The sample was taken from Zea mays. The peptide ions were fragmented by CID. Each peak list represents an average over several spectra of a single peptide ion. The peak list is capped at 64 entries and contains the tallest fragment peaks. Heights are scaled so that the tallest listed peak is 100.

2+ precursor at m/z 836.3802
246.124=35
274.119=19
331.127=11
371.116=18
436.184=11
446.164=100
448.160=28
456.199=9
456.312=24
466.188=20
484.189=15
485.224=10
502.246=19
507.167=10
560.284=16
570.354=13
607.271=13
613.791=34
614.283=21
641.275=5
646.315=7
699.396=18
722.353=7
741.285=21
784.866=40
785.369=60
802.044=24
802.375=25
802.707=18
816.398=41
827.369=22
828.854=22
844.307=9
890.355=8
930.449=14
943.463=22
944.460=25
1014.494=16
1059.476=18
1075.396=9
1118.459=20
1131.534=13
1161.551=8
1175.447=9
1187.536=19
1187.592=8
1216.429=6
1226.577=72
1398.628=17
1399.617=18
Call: C[+57.0215]IGDPDADEENPVLK
Confidence: confident, 99%
Modified residues: carbamidomethylation on C1 | Calculated mass: 1670.7458 Da | Intensity explained: 45% | Cleavages seen: 8 of 14 | Order taken from the database: C1-I2, G3-D4, P5-D6, P12-K15
Peak identities: 246.124 (a2), 274.119 (b2), 446.164 (b4), 456.312 (y4), 570.354 (y5), 613.791 (y11^2+), 614.283 (y11^2+ M+1), 699.396 (y6), 827.369 (parent-18^2+), 844.307 (b8), 943.463 (y8), 944.460 (y8 M+1), 1014.494 (y9), 1216.429 (b11), 1226.577 (y11), 1398.628 (y13), 1399.617 (y13 M+1)